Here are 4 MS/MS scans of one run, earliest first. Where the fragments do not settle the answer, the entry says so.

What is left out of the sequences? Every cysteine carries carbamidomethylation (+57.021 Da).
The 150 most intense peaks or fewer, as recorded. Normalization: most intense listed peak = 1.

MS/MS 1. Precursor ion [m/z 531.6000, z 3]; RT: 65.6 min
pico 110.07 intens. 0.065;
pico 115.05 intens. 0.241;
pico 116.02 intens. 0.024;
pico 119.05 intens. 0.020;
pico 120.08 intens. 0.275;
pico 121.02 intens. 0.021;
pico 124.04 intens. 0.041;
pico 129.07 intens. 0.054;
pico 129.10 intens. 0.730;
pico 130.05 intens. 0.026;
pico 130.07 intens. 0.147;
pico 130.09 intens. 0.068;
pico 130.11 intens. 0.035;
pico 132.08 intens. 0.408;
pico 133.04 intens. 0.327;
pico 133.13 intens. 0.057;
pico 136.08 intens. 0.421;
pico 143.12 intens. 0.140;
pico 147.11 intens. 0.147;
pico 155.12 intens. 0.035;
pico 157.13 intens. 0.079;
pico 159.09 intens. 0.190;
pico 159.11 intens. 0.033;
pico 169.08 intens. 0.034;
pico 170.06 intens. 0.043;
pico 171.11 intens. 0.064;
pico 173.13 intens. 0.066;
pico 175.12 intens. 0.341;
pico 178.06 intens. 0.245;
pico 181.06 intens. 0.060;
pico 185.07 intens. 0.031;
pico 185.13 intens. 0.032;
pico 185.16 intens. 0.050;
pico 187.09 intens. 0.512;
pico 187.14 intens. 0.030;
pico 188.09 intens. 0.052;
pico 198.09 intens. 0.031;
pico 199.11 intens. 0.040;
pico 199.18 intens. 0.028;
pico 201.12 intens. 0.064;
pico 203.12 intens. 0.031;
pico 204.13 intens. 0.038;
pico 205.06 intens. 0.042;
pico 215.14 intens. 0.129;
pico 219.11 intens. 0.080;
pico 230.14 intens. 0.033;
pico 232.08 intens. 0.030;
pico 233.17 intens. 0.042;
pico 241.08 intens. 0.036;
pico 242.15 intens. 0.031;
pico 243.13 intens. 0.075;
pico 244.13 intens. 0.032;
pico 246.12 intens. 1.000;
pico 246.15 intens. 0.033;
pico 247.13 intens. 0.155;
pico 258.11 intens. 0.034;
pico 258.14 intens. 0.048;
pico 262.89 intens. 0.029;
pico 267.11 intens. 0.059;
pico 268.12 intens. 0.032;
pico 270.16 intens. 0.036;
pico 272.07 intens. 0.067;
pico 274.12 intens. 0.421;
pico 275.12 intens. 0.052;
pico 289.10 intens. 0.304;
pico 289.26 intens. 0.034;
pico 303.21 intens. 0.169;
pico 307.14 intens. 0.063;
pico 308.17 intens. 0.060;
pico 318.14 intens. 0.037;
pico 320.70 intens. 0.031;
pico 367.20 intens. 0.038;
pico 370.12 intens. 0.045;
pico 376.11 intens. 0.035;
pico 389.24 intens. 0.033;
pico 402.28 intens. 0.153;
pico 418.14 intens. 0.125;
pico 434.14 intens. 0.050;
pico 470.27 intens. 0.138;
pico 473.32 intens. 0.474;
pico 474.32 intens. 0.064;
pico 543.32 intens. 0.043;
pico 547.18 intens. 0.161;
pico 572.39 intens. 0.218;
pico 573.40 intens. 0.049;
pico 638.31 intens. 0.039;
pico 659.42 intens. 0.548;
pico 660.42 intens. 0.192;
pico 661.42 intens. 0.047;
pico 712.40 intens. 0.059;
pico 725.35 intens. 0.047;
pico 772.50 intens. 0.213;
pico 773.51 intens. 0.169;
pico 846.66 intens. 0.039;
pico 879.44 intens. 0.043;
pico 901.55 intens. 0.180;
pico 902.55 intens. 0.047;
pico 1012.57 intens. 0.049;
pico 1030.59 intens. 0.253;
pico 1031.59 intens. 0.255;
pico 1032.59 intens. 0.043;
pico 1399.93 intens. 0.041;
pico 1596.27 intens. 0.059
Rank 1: SWCQEELSVAVKR with an M+1 precursor
Probability: 85%
Intensity explained: 47%
Peak annotations: 246.12 (a2+), 659.42 (y6+), 473.32 (y4+), 274.12 (b2+), 175.12 (y1+), 133.04 (Imm-C(cam)), 1031.59 (y9+ isotope), 1030.59 (y9+), 572.39 (y5+), 772.50 (y7+), 660.42 (y6+ isotope), 159.09 (Imm-W), 901.55 (y8+), 773.51 (y7+ isotope), 303.21 (y2+), 547.18 (internal CQEE), 247.13 (a2+ isotope), 402.28 (y3+), 418.14 (internal CQE), 474.32 (y4+ isotope), 275.12 (b2+ isotope), 434.14 (b3+), 258.14 (internal SVA), 661.42 (y6+ 2nd isotope), 902.55 (y8+ isotope), 1032.59 (y9+ 2nd isotope)

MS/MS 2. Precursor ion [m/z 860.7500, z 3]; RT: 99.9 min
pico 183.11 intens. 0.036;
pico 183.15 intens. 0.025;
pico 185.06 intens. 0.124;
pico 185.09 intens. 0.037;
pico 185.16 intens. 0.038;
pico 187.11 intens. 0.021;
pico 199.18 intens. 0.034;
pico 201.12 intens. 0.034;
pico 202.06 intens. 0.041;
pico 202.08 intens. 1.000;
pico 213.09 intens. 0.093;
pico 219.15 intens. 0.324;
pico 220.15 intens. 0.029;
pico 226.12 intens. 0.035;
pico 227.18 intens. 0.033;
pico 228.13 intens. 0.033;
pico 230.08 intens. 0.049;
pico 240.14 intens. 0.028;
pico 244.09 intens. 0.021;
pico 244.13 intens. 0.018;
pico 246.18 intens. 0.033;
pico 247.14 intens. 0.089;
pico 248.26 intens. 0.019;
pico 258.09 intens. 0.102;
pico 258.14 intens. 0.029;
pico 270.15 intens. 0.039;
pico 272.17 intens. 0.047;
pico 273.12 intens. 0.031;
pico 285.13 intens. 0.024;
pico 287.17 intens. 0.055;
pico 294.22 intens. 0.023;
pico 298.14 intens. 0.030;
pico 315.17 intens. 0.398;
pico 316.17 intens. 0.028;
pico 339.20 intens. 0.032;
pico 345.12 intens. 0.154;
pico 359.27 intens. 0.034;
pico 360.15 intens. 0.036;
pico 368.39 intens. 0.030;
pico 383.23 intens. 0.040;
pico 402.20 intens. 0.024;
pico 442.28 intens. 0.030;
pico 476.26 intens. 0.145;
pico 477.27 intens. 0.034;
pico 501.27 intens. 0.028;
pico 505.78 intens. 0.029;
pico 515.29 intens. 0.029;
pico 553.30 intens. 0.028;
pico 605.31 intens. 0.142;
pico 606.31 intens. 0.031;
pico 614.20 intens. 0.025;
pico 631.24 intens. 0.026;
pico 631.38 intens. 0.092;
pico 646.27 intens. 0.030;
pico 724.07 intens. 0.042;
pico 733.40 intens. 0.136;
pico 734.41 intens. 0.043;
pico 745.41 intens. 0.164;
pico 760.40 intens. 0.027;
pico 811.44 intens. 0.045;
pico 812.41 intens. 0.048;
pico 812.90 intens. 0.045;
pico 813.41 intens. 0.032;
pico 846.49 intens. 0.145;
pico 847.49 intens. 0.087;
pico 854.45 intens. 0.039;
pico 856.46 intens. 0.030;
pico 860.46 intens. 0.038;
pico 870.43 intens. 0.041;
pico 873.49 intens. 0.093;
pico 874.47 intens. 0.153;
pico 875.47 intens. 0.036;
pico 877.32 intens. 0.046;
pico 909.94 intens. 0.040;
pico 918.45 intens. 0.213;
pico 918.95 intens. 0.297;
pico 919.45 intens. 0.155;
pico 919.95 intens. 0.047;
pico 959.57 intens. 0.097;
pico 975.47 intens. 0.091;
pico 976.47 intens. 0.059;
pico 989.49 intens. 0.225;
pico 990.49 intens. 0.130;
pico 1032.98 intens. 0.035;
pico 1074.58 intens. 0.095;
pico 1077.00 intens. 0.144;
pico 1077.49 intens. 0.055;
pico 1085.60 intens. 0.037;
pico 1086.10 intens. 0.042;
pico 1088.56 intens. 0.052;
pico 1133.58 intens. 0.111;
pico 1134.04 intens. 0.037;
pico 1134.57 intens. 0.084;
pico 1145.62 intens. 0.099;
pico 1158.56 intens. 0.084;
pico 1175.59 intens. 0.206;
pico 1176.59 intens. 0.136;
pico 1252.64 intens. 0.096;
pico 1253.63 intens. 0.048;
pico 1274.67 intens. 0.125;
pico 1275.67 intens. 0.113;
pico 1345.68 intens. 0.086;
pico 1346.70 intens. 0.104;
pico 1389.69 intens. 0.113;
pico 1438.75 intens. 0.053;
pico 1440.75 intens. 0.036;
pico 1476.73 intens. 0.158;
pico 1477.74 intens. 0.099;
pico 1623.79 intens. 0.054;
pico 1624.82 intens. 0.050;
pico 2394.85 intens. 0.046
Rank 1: SNILSDNPDFSDEADIIKEGMIR with an M+1 precursor
Probability: 90%
Intensity explained: 52%
Peak annotations: 202.08 (b2+), 315.17 (b3+), 918.95 (y16++ isotope), 918.45 (y16++), 1476.73 (y13+), 919.45 (y16++ 2nd isotope), 476.26 (y4+), 846.49 (y7+), 605.31 (y5+), 733.40 (y6+), 1274.67 (y11+), 185.06 (b2-NH3+), 1275.67 (y11+ isotope), 1389.69 (y12+), 1145.62 (y10+), 1477.74 (y13+ isotope), 959.57 (y8+), 1074.58 (y9+), 213.09 (internal PD), 975.47 (y17++), 847.49 (y7+ isotope), 287.17 (a3+), 1623.79 (y14+), 230.08 (internal DN), 812.41 (y14++), 919.95 (y16++ 3rd isotope), 734.41 (y6+ isotope), 909.94 (y16-NH3++), 185.09 (internal PD-CO), 183.11 (internal LS-H2O), 360.15 (internal PDF), 1032.98 (y18++), 199.18 (internal IL-CO), 477.27 (y4+ isotope), 201.12 (internal LS), 227.18 (internal IL), 228.13 (internal NI), 606.31 (y5+ isotope), 298.14 (b3-NH3+), 515.29 (b5+), 258.14 (internal KE), 240.14 (internal KE-H2O), 316.17 (b3+ isotope)

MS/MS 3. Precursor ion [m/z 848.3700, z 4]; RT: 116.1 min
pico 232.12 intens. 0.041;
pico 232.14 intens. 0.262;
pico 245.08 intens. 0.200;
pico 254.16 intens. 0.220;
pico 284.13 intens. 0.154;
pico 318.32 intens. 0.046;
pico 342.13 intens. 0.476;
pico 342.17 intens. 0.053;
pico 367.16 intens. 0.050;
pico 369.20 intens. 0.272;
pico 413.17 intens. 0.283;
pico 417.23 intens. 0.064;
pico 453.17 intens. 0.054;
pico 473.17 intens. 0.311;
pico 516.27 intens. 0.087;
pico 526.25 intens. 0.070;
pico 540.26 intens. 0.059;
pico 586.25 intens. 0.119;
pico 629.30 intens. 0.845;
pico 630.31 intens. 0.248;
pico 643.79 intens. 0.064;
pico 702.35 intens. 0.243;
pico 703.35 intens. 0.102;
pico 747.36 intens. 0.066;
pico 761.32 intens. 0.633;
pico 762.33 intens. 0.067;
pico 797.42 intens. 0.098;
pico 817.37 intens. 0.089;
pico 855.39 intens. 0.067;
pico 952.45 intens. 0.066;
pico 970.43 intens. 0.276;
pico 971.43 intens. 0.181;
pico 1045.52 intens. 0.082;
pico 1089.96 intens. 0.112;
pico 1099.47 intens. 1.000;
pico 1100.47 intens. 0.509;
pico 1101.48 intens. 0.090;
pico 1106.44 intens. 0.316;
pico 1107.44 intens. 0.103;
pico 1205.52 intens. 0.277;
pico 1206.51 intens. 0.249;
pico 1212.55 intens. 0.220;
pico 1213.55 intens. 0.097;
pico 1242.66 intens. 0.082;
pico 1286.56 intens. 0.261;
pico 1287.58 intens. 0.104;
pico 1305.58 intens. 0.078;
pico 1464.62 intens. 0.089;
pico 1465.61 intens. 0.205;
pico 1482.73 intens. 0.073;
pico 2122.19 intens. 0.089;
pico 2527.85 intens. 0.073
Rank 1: RPYPDPEDEIPDEMIQ[Deamidated]CVVCEDWFHGR
Probability: 80%
Also possible: RPYPDPEDEIPDEMIQCVVCEDWFHGR with an M+1 precursor [20%]
Peak annotations for the leading candidate: 1099.47 (b9+), 629.30 (b5+), 1100.47 (b9+ isotope), 342.13 (internal DPE), 1106.44 (y8+), 473.17 (internal PDEM), 1205.52 (y9+), 970.43 (b8+), 369.20 (y3+), 232.14 (y2+), 1286.56 (y10-H2O+), 1206.51 (y9+ isotope), 630.31 (b5+ isotope), 702.35 (y5+), 1212.55 (b10+), 254.16 (b2+), 245.08 (internal ED), 971.43 (b8+ isotope), 586.25 (internal PDEMI), 1089.96 (y17++), 1107.44 (y8+ isotope), 703.35 (y5+ isotope), 1213.55 (b10+ isotope), 1101.48 (b9+ 2nd isotope), 1464.62 (y11+), 817.37 (y6+), 516.27 (y4+), 855.39 (b7+), 643.79 (y10-H2O++), 417.23 (b3+)

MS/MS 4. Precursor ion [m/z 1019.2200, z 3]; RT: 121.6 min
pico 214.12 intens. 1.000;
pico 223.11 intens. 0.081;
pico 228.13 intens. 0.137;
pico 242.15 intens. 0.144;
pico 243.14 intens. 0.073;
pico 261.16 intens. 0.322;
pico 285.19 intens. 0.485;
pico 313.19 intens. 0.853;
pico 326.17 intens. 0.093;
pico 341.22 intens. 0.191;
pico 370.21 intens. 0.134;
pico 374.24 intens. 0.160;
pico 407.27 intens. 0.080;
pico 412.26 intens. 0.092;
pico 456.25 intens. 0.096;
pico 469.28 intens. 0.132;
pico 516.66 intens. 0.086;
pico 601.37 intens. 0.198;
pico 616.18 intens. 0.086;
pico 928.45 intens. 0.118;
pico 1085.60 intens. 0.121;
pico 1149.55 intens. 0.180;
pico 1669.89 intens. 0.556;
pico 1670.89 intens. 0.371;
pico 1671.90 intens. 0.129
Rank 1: AAAVVGINSETIMKPASISEEELLNLINK with an M+1 precursor
Probability: 90%
Intensity explained: 81%
Peak annotations: 214.12 (b3+), 313.19 (b4+), 1669.89 (y15+), 285.19 (a4+), 1670.89 (y15+ isotope), 261.16 (y2+), 601.37 (y5+), 341.22 (internal LLN), 374.24 (y3+), 242.15 (internal AAV), 228.13 (internal IN), 469.28 (b6+), 1671.90 (y15+ 2nd isotope), 412.26 (b5+)

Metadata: Species: Homo sapiens. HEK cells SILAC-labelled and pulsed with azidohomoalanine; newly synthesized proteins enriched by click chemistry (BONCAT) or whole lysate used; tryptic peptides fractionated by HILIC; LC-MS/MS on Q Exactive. The sample: material: cultured cells; fraction: HILIC fraction 13. The protease here was trypsin. The data were collected using HCD fragmentation.